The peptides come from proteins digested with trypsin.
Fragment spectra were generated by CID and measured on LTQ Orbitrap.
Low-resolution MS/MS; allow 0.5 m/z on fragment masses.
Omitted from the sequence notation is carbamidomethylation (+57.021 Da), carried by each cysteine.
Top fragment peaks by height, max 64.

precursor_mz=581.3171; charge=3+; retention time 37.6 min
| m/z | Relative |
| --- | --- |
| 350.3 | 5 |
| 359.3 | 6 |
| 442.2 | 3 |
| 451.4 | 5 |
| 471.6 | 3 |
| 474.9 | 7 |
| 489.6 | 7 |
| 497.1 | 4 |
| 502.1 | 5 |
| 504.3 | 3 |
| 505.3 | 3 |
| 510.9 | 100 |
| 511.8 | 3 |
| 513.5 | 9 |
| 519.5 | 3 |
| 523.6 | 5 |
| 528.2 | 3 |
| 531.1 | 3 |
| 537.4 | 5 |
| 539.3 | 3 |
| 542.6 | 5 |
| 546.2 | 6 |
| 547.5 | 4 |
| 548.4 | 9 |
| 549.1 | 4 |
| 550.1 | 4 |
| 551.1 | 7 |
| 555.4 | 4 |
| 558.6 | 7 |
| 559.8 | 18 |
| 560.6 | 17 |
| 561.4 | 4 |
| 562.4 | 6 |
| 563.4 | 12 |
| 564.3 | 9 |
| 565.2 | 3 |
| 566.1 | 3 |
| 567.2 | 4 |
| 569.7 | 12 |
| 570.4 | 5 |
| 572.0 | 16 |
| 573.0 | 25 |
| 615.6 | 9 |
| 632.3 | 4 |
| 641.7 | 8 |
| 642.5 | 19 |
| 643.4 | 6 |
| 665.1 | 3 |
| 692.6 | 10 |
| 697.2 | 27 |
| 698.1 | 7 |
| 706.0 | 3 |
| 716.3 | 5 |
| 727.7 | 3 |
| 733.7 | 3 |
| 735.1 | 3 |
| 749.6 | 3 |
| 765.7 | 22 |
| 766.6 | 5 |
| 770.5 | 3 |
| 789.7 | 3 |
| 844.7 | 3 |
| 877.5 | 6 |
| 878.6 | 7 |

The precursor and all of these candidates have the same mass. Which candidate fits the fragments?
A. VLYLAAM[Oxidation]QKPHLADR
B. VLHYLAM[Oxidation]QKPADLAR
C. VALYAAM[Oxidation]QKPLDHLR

Answer: B
b and y ions matched: 4 for A, 13 for B and 4 for C.

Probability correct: 0.99
Assigned peaks:
  359.3 y3
  642.5 y6
  770.5 y7
  615.6 y11(2+)
  697.2 y12(2+)
  765.7 y13(2+)
  510.9 y13(3+)
  548.4 y14(3+)
  350.3 b3
  513.5 b4
  692.6 b12(2+)
  643.4 y6 isotope